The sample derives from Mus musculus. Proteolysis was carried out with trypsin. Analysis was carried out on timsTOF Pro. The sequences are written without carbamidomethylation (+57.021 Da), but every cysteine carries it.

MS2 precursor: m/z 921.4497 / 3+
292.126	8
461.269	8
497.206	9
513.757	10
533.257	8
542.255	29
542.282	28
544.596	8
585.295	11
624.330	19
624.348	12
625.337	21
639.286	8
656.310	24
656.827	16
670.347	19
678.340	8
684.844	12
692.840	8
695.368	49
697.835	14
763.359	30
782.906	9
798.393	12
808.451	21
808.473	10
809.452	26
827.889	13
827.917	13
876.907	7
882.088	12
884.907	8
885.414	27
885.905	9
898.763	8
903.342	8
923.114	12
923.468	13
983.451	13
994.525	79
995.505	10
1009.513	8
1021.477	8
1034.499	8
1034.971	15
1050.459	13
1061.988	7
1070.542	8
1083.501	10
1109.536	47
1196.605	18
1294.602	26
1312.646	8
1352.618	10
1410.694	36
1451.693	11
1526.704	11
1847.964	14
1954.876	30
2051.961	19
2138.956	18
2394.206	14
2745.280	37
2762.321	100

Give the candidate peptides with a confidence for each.
KGQVEQQNNGLDVDQDADIAYNSLK
Confidence: 0.90

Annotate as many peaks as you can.
461.269	y(4)
513.757	b(9)^2
533.257	b(10)-H2O^2
542.255	b(10)^2
542.282	b(5)
624.330	y(5)
656.310	b(12)^2
670.347	b(6)
678.340	y(6)-NH3
695.368	y(6)
763.359	b(14)^2
798.393	b(7)
808.451	y(7)
884.907	b(16)^2
923.468	y(8)
994.525	y(9)
1034.499	b(19)^2
1083.501	b(10)
1109.536	y(10)
1196.605	b(11)
1294.602	b(12)-NH3
1352.618	y(12)
1410.694	b(13)
1451.693	y(13)
1954.876	b(18)
2138.956	b(20)
2762.321	precursor